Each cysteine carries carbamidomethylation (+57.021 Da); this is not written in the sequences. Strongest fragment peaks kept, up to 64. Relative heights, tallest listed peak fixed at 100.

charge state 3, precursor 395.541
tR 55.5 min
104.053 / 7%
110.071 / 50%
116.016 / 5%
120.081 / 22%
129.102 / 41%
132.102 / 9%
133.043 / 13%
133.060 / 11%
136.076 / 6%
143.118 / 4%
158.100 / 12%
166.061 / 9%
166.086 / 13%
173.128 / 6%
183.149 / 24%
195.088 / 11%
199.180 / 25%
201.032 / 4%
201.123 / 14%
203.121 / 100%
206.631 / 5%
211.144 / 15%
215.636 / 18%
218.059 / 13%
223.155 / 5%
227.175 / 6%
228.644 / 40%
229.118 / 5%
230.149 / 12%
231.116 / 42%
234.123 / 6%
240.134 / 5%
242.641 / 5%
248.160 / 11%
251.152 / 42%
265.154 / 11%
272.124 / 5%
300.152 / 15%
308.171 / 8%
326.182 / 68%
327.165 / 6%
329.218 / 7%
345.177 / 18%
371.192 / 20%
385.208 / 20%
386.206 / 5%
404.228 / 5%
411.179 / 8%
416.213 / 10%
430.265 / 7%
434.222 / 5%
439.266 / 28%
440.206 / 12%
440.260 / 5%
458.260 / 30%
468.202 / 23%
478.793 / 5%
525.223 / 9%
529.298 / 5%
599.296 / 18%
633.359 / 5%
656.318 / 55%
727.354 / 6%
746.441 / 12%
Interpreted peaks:
ion	m/z
y1	132.102
y3	326.182
y4	439.266
y5	599.296
y5^2	300.152
y6	656.318
y7	727.354
b2	230.149
b3	345.177
b4	458.260
b5	529.298
b5^2	265.154
y3-H2O	308.171
b3-H2O	327.165
a4	430.265
internal CIH	411.179
internal GCIH	468.202
imm H	110.071
imm C(cam)	133.043
Leading candidate: TKDLAGCIHGL, very high
Modified residues: only the fixed ones | Chemical formula: C50H85N15O16S | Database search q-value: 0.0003 | Protein: Isocitrate dehydrogenase [NADP], mitochondrial (IDH2, P48735) | Taxon: Homo sapiens | Neutral mass: 1183.601 Da | Peptide ends: one end was not made by the enzyme

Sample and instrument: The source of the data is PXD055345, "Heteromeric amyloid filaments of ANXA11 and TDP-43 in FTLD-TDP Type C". Sample source (organism): Homo sapiens. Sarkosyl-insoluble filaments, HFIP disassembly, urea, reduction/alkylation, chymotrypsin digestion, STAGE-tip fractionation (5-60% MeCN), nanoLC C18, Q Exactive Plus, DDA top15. The sample: material: prefrontal cortex, sarkosyl-insoluble filament extract; clinical group: FTLD-TDP type C; extract: sarkosyl-insoluble, chymotrypsin digest; fraction: 2. Protease: chymotrypsin. Instrument: Q Exactive Plus; fragmentation: HCD.